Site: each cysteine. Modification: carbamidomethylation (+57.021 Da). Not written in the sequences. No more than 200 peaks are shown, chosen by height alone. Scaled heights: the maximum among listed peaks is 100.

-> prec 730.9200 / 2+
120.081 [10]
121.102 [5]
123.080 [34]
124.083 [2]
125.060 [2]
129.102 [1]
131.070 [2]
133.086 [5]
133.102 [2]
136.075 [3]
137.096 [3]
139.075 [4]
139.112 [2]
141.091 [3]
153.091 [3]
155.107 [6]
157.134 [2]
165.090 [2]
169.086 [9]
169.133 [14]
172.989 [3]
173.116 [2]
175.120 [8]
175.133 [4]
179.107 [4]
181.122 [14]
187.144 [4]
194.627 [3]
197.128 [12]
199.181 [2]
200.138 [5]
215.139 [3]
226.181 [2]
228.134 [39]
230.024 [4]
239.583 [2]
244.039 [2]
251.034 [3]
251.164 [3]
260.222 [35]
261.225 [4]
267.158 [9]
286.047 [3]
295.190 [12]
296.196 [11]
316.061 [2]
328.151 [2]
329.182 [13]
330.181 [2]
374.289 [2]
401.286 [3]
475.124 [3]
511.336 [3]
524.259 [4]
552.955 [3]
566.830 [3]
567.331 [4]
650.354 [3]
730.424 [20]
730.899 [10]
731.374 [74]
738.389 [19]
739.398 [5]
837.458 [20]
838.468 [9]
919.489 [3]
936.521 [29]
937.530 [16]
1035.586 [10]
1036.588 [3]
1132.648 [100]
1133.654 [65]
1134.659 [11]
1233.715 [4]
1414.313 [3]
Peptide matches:
- [+43.0058]-ALTPVVVTLWYR, 99%
Precursor mass error: +4.6 ppm | Intensity explained: 55% | Protein's organism: Homo sapiens | Order taken from the database: A1-L2, T8-L9, W10-Y11
Matched peaks:
m/z 136.075: imm(Y)
m/z 169.133: internal PV-CO
m/z 175.120: y1
m/z 187.144: internal LT-CO
m/z 197.128: internal PV
m/z 200.138: a2
m/z 215.139: internal LT
m/z 228.134: b2
m/z 296.196: internal PVV
m/z 329.182: b3
m/z 524.259: y3
m/z 566.830: y9^2
m/z 738.389: y5
m/z 739.398: y5 M+1
m/z 837.458: y6
m/z 838.468: y6 M+1
m/z 919.489: y7-NH3
m/z 936.521: y7
m/z 937.530: y7 M+1
m/z 1035.586: y8
m/z 1036.588: y8 M+1
m/z 1132.648: y9
m/z 1133.654: y9 M+1
m/z 1134.659: y9 M+2
m/z 1233.715: y10

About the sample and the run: The sample originates from Homo sapiens. Method-development study that tests isoelectric focusing of peptides on immobilized pH gradient (IPG) strips as a first fractionation dimension for deep shotgun proteomics of HEK293 cells. Different strip types, strip cutting schemes (e.g. 6 versus 24 pieces), peptide loads (25 µg, 250 µg, 1 mg) and elution steps were compared, with unfractionated digests as reference. Experimental condition: run type: fraction series; strain: HEK293; material: cells; fraction: 08. Fragmentation = HCD.